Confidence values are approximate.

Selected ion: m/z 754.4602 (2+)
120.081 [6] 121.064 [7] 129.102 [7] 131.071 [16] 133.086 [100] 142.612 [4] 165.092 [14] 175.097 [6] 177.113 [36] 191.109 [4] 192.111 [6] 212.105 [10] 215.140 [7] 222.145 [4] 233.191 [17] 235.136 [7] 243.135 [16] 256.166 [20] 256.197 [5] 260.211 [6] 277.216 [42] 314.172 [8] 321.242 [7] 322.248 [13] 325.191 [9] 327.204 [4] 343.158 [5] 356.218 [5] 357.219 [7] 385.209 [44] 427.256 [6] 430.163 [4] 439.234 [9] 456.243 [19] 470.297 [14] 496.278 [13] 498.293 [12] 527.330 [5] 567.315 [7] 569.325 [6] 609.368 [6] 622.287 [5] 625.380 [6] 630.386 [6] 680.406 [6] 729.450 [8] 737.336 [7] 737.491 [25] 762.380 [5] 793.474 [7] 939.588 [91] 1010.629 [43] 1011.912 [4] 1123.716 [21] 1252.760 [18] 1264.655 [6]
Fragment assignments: 630.386 y(6), 729.450 y(7) +V, 939.588 y(9) +PL, 470.297 y(9)²⁺, 1010.629 y(10) +A, 1123.716 y(11) +I, 1252.760 y(12) +E, 256.166 b(3) +AAI, 385.209 b(4) +E, 498.293 b(5) +I, 569.325 b(6) +A, 129.102 y(1)-H2O, 356.218 y(7)-H2O²⁺, 314.172 int(AIE), 427.256 int(AIEI), 496.278 int(PLVAD)
Proposed peptide: AAIEIAPLVADIIAK
Match confidence: strong, 90%
Could also be: nothing close
Molecular formula: C70H122N16O20
Calculated monoisotopic mass: 1506.9021 Da
Share of listed intensity explained: 40%
Backbone bonds with an ion: 6 of 14
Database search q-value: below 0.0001

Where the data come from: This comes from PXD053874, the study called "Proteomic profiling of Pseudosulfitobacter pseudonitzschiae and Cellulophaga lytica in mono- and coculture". The study's record names Cellulophaga lytica and Pseudosulfitobacter pseudonitzschiae. Recorded for this sample: material: cells from agar colonies; medium: RMAR agar (1.2% agar). Enzyme used for proteolysis: trypsin. For these measurements the instrument was Orbitrap Exploris 480 and fragmentation was done by HCD.